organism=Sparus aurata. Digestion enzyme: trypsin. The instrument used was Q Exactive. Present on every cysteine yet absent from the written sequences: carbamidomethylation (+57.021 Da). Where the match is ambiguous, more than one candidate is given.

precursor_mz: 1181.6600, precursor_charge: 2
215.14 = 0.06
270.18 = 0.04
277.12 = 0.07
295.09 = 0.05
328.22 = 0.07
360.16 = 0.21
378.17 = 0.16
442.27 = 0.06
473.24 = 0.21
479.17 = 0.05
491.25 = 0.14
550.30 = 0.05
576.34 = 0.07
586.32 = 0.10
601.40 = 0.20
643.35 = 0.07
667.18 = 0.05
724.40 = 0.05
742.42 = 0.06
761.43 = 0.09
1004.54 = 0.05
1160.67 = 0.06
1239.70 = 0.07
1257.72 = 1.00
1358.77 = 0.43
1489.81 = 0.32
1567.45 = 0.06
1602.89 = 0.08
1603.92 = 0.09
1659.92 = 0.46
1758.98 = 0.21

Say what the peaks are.
| m/z | ion |
|---|---|
| 601.40 | y5 |
| 1160.67 | y10 |
| 1257.72 | y11 +P |
| 1358.77 | y12 +T |
| 1489.81 | y13 +M |
| 1602.89 | y14 +L |
| 1659.92 | y15 +G |
| 1758.98 | y16 +V |
| 277.12 | b2 +FE |
| 378.17 | b3 +T |
| 491.25 | b4 +L |
| 1004.54 | b9 |
| 1239.70 | y11-H2O |
| 360.16 | b3-H2O |
| 473.24 | b4-H2O |
| 586.32 | b5-H2O |
| 742.42 | b7-H2O |
| 215.14 | int TL |
| 270.18 | int IVG |
| 328.22 | int TLI |

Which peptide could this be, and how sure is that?
FETLIVGLMTPPLAYDVTLLR
Reliability: high

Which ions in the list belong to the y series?
y5, y10, y11, y12, y13, y14, y15 and y16.

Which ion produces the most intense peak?
m/z 1257.72 is due to y11, that is, the last 11 residues (PPLAYDVTLLR), charge 1+.

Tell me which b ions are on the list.
b2, b3, b4 and b9.

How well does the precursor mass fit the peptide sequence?
The mass error is +1.5 ppm, as the calculated m/z is 1181.6582.